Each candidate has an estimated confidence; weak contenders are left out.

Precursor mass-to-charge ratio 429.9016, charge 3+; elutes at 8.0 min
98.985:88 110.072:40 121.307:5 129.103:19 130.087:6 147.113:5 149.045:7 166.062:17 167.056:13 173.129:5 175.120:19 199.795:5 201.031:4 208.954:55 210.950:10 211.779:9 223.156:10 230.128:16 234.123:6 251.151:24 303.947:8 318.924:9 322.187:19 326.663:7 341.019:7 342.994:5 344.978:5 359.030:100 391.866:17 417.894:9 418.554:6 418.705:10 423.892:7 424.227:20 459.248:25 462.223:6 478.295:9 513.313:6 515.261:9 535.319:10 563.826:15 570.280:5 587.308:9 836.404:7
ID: KRVETSQHFR [confident]
Precursor error: -1.1 ppm
Taxon: Mus musculus
Observed mass: 1286.683 Da
Annotation:
110.072 imm H
459.248 y(3)
424.227 prec-NH3+++
175.120 y(1)
322.187 y(2)
230.128 y(3)++
587.308 y(4)
513.313 b(4)
570.280 y(4)-NH3

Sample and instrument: The specimen is from Mus musculus. The protease here was trypsin. Mass spectrometer Q Exactive HF, fragmentation HCD.